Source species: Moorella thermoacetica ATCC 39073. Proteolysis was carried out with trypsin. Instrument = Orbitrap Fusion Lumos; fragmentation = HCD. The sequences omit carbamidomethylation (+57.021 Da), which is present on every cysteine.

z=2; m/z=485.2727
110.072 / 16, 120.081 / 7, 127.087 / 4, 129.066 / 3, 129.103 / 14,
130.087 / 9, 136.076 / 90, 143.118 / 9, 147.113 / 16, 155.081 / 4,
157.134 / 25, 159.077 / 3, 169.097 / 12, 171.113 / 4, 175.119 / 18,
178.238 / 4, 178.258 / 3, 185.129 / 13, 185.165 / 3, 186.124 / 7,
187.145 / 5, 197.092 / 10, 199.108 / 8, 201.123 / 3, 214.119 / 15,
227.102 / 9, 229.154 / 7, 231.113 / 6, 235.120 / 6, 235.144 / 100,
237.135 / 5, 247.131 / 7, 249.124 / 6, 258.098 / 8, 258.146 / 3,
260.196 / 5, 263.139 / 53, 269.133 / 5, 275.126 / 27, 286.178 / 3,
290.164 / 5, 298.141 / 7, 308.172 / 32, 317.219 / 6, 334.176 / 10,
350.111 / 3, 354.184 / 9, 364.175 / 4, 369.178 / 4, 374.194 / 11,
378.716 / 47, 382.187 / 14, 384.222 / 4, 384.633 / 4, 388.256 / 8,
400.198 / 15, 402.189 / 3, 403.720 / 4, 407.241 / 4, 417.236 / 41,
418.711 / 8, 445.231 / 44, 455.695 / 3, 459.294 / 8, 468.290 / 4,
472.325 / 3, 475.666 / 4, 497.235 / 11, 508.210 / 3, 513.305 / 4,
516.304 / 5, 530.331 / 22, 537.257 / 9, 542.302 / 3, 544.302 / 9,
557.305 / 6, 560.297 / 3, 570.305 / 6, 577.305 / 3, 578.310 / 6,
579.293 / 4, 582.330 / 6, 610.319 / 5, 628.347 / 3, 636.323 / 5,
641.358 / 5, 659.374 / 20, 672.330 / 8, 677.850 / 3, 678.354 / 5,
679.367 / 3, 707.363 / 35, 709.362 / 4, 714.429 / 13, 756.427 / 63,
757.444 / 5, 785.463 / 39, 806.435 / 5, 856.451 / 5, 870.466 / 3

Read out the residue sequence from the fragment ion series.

Precursor m/z 485.2727 at 2+ works out to 968.531 Da neutral mass.

Start at 19.018 (water plus a proton) and follow the y series from the C-terminus:
y1 147.113: +128.095 = K
y2 260.196: +113.083 = L/I
y3 317.219: +57.023 = G
y4 388.256: +71.037 = A
y5 459.294: +71.038 = A
y6 530.331: +71.037 = A
y7 659.374: +129.043 = E
y8 756.427: +97.053 = P
y9 870.466: +114.039 = N
From the last y ion to the intact peptide (MH+): 99.07 = V

Peptide match VNPEAAAGIK; calc. mass 968.529 Da. The ladders do not distinguish L from I.

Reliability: 0.99
Annotated peaks: 147.113 = y1+ +K | 260.196 = y2+ +I | 317.219 = y3+ +G | 388.256 = y4+ +A | 459.294 = y5+ +A | 530.331 = y6+ +A | 659.374 = y7+ +E | 756.427 = y8+ +P | 378.716 = y8++ | 870.466 = y9+ +N | 214.119 = b2+ +VN | 129.103 = y1-H2O+ | 130.087 = y1-NH3+ | 513.305 = y6-NH3+ | 641.358 = y7-H2O+ | 197.092 = b2-NH3+ | 186.124 = a2+ | 298.141 = int(PEA) | 369.178 = int(PEAA) | 497.235 = int(PEAAAG)